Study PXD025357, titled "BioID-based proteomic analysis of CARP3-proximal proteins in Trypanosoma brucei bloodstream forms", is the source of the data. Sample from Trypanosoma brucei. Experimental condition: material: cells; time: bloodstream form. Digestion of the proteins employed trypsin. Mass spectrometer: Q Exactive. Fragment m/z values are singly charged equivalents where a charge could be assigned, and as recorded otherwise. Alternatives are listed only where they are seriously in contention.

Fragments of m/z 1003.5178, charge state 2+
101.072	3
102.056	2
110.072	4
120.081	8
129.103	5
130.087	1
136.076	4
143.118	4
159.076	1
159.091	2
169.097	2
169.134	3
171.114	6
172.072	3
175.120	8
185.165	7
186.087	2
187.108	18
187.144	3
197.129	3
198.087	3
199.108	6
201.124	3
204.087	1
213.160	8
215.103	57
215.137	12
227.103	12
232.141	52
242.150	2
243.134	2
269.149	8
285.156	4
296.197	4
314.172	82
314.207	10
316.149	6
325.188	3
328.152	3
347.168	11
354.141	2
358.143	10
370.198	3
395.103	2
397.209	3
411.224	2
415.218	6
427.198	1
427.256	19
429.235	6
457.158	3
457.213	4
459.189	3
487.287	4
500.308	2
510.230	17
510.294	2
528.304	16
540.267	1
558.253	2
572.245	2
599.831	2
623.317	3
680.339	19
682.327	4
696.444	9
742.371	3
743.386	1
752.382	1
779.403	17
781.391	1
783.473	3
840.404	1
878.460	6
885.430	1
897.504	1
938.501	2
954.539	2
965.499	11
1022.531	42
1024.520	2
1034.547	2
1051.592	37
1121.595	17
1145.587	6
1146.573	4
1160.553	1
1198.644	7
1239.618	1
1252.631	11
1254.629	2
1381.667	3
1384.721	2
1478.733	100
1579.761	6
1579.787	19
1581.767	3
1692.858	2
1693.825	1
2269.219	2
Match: DVVITPEMVGSVVGIYN(+0.98)GR - 0.99
Elemental formula: C88H144N22O29S
Calculated mass: 2005.0190 Da
Precursor error: +1.0 ppm
Explained intensity: 73%
Protein match: 40S ribosomal protein S15, putative (Tb07.22O10.360, Q57XN7)
Location: 89-107
Observed mass: 2005.021 Da
Annotated peaks: 102.056 is imm. E, 136.076 is imm. Y, 143.118 is int. GI-CO, 171.114 is int. GI, 175.120 is y1, 185.165 is int. VI-CO, 187.108 is a2, 199.108 is int. TP, 213.160 is int. VI, 215.103 is b2, 227.103 is int. PE, 232.141 is y2, 296.197 is int. VIT-H2O, 314.172 is b3, 314.207 is int. VIT, 328.152 is int. TPE, 347.168 is y3, 358.143 is int. PEM, 427.256 is b4, 457.213 is int. PEMV, 459.189 is int. TPEM, 500.308 is a5, 510.230 is y4, 510.294 is b5-H2O, 528.304 is b5, 623.317 is y5, 680.339 is y6, 682.327 is y13-H2O++, 779.403 is y7, 781.391 is y15-H2O++, 885.430 is b8, 965.499 is y9, 1022.531 is y10, 1121.595 is y11, 1252.631 is y12, 1381.667 is y13, 1478.733 is y14, 1579.787 is y15, 1692.858 is y16